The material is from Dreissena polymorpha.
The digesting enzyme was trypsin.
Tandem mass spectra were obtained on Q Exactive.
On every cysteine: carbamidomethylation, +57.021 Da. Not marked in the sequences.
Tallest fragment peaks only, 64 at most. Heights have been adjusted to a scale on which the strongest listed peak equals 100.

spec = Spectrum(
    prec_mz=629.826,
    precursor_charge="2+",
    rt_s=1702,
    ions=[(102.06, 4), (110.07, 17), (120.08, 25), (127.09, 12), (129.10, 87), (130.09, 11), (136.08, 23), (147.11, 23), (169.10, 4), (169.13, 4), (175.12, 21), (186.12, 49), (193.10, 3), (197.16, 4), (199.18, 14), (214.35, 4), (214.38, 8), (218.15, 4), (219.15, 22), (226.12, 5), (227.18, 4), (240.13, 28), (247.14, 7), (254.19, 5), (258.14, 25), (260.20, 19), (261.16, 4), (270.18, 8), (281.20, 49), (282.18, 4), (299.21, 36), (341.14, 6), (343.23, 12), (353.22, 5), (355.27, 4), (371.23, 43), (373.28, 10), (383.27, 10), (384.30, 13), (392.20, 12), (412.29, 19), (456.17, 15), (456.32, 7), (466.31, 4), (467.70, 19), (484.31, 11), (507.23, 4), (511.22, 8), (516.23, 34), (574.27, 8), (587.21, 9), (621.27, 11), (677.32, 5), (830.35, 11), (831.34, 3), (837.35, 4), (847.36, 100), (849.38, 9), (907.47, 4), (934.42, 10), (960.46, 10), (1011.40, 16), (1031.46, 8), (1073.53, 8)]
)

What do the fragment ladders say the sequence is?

The precursor at m/z 629.826 with charge 2+ has a neutral mass of 1257.637 Da.

y-ion series, C-terminus onward, starting at 19.018 (water plus a proton):
y1 147.11: +128.09 = K
y2 261.16: +114.05 = N
y3 392.20: +131.04 = M
y4 507.23: +115.03 = D
y5 621.27: +114.04 = N
y7 847.36: +226.09 = possibly E + P
y8 960.46: +113.10 = L/I
y9 1073.53: +113.07 = L/I
Last y ion to whole peptide (MH+): 185.11 = possibly G + K

Start at 1.007 (a proton) and follow the b series from the N-terminus:
b2 186.12: +185.11 = possibly G + K
b3 299.21: +113.09 = L/I
b4 412.29: +113.08 = L/I

These steps get as far as {185.11}LL{226.09}NDMNK, leaving the gaps open. L stands for leucine or isoleucine, which have the same mass.

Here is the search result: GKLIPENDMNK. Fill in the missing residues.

185.11: GK, 185.116 by calculation
226.09: PE, 226.095 by calculation
The whole peptide comes to 1257.639 Da, against 1257.637 measured.

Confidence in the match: very high, 99%
Ion assignments:
m/z 847.36: y(7)
m/z 129.10: y(1)-18
m/z 186.12: b(2)
m/z 281.20: b(3)-18
m/z 299.21: b(3)
m/z 147.11: y(1)
m/z 412.29: b(4)
m/z 456.17: internal PEND
m/z 384.30: a(4)
m/z 392.20: y(3)
m/z 621.27: y(5)
m/z 130.09: y(1)-17
m/z 830.35: y(7)-17
m/z 960.46: y(8)
m/z 587.21: internal PENDM
m/z 1073.53: y(9)
m/z 341.14: internal PEN
m/z 282.18: b(3)-17
m/z 355.27: internal KLI
m/z 261.16: y(2)
m/z 102.06: immonium E
m/z 169.10: b(2)-17
m/z 507.23: y(4)